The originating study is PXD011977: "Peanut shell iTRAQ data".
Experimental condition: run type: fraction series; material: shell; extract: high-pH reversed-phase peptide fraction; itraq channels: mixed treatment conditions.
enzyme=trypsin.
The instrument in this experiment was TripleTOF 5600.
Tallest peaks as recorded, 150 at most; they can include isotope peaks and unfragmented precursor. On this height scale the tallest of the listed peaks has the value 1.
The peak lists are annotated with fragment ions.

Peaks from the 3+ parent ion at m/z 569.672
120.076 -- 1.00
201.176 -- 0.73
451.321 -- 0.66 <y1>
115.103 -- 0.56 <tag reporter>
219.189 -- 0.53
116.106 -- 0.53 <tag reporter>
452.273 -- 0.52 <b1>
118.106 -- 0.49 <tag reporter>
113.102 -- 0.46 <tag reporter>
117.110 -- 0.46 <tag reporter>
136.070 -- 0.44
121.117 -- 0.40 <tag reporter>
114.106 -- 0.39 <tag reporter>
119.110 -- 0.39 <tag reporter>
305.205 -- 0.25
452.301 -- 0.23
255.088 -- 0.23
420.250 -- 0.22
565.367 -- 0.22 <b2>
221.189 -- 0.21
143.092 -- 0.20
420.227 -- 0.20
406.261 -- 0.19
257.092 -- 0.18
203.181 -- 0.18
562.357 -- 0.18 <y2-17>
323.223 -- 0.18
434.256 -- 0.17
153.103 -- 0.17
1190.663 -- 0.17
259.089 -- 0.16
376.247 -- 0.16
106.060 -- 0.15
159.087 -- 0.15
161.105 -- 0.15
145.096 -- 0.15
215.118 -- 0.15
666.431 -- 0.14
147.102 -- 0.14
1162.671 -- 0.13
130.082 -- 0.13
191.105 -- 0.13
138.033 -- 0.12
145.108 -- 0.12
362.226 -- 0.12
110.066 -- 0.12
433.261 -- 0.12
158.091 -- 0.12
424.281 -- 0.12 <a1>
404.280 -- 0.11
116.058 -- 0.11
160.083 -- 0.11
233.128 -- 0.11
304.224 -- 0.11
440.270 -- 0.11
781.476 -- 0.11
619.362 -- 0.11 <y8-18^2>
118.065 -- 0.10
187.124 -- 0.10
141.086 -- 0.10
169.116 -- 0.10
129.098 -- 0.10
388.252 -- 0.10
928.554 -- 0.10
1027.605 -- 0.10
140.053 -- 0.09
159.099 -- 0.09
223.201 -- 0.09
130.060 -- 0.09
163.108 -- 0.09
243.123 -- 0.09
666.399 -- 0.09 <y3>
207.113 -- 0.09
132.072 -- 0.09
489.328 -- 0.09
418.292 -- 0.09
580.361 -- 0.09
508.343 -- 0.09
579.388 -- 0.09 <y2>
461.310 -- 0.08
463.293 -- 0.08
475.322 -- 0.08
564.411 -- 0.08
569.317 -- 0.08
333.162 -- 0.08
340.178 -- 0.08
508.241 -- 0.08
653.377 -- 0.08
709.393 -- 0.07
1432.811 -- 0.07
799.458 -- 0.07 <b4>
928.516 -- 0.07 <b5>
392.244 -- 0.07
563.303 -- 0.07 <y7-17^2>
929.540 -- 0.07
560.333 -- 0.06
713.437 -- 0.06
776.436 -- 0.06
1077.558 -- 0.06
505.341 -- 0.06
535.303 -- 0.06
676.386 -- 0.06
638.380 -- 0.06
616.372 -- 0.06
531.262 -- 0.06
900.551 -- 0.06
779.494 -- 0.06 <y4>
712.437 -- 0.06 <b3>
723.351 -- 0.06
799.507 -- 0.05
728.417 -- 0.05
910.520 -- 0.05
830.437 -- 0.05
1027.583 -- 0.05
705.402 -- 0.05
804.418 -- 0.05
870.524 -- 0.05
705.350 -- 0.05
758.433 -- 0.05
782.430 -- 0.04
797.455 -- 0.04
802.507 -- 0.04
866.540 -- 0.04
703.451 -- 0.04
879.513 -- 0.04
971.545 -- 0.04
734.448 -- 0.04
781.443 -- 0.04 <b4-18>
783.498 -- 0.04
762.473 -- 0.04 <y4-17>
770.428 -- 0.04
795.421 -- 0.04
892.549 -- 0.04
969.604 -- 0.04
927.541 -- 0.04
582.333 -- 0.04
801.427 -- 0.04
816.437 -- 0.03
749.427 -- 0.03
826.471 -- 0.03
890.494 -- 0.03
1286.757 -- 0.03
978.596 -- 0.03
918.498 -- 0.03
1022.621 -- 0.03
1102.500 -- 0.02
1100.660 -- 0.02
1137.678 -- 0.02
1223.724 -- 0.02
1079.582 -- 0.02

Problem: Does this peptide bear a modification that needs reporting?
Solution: Yes. On the peptide: an iTRAQ 8-plex tag on the N-terminus and an iTRAQ 8-plex tag on K9.

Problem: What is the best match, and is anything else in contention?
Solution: [iTRAQ8plex]-FIFSEISQK[iTRAQ8plex] - near certain, 99%

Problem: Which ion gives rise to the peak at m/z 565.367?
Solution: m/z 565.367 corresponds to b2, i.e. the first 2 residues (FI), charge 1+.